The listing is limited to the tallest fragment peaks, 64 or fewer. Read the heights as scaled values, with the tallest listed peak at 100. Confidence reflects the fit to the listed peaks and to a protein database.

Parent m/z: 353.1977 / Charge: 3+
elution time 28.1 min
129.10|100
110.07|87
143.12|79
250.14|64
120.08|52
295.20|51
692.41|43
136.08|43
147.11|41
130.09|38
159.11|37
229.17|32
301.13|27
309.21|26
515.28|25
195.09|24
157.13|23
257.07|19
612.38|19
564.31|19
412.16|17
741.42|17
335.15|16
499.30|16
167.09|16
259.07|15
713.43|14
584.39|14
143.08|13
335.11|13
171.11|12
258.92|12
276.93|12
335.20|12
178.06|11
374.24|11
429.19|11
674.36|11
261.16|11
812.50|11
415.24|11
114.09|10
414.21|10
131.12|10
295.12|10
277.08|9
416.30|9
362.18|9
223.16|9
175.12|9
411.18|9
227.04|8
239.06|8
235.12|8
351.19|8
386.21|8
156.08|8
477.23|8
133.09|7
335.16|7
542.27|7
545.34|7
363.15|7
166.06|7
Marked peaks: 147.11 is y1, 261.16 is y2, 374.24 is y3, 674.36 is y5, 143.08 is b2, 129.10 is y1-H2O, 130.09 is y1-NH3, 110.07 is H immonium, 136.08 is Y immonium
Putative peptide: AALQYHINK [99%]
PTMs: none
Calculated monoisotopic mass: 1056.5716 Da
Precursor mass error: -0.3 ppm
Intensity explained: 27%
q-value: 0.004
Order taken from the database: L3-Q4, Y5-H6

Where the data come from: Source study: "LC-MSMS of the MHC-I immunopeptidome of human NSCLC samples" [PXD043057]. Organism: Homo sapiens. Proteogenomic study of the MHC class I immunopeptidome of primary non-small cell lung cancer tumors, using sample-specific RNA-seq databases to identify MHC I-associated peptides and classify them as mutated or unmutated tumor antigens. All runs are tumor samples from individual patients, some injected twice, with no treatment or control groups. Sample conditions: material: lung tumor tissue; clinical group: non-small cell lung carcinoma; extract: MHC class I immunoprecipitation (W6/32), eluted peptides. Digestion enzyme: none used. Spectrometer: orbitrap.